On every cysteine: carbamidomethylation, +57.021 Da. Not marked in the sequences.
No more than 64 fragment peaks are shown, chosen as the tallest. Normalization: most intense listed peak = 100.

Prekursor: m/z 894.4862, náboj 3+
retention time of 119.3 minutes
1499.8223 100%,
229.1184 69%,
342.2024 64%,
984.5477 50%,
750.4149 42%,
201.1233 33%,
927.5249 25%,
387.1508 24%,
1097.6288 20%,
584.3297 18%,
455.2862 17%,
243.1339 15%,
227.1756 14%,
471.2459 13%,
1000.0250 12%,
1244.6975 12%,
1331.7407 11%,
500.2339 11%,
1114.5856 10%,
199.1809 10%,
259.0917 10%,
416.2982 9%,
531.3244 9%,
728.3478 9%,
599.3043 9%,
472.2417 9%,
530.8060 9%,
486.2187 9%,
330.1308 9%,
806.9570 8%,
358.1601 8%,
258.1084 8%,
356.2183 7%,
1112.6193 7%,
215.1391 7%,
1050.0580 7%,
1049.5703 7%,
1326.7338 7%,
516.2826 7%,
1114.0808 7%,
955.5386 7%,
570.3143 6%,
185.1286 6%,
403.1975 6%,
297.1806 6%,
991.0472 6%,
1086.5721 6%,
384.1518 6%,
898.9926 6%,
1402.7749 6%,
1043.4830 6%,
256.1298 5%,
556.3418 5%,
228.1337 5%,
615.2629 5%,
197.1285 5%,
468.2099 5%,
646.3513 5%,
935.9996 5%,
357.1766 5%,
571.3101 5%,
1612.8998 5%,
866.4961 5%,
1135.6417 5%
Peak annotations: int. AL 185.1286, int. LL-28 199.1809, a2 201.1233, int. LE-28 215.1391, int. LL 227.1756, int. VGA 228.1337, b2 229.1184, int. LE 243.1339, int. PAS 256.1298, int. GAE 258.1084, int. EE 259.0917, int. AEE 330.1308, b3 342.2024, int. LLE 356.2183, int. EVGA 357.1766, int. GAEE 387.1508, int. PASF 403.1975, y3 416.2982, b4 455.2862, int. DDLK 472.2417, int. PASFI 516.2826, y4 531.3244, b5 584.3297, y5 646.3513, y14^2+ 750.4149, y15^2+ 806.9570, y8 927.5249, y17^2+ 935.9996, y9 984.5477, y19^2+ 1000.0250, y20^2+ 1049.5703, y10 1097.6288, y21^2+ 1114.0808, y21^2+ isotope 1114.5856, y11 1244.6975, y12 1331.7407, y13 1402.7749, y14 1499.8223, y15 1612.8998
Candidate peptides: {"DLLLEVGAEEIPASFIGPALDDLKR": 0.99}
Calculated mass: 2680.4323 Da; Precursor error: +1.6 ppm; Species: Myxococcus xanthus; Precursor neutral mass: 2680.437 Da; Stretches of unproven order: D1-L2, G7-A8, P18-L20, L23-R25

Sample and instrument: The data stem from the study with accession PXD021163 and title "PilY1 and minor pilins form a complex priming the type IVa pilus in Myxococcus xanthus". Source organism: Myxococcus xanthus DK 1622. Sample conditions: strain: DK1622 derivative. Digest: trypsin. Recorded on Q Exactive.